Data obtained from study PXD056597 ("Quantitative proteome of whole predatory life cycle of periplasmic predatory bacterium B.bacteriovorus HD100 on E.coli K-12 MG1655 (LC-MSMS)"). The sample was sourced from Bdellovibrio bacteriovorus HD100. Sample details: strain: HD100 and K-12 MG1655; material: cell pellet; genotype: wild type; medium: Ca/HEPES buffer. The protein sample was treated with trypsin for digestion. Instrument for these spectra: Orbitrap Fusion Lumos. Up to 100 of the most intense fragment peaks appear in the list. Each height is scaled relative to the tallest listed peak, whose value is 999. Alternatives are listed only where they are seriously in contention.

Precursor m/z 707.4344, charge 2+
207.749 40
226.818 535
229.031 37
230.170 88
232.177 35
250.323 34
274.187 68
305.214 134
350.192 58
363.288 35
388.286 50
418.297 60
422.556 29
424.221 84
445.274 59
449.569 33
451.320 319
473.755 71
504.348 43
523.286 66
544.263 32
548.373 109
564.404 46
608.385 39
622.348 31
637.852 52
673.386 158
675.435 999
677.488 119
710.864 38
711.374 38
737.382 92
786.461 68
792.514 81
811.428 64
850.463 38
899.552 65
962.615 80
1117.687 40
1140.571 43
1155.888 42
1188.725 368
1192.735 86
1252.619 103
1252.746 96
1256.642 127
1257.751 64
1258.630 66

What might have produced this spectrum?
(+304.21)-M(+15.99)GIDLIK(+304.21), 0.99

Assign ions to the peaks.
305.214 [tag ion], 445.274 [b2-CH4SO], 451.320 [y1], 564.404 [y2], 673.386 [b4-CH4SO], 675.435 [precursor-CH4SO^2], 677.488 [y3], 737.382 [b4], 792.514 [y4], 850.463 [b5], 899.552 [b6-CH4SO], 962.615 [y6]

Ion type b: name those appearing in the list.
b4 and b5.

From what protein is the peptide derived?
Uncharacterized protein (Bd1327, Q6MND1), residues 188 to 194.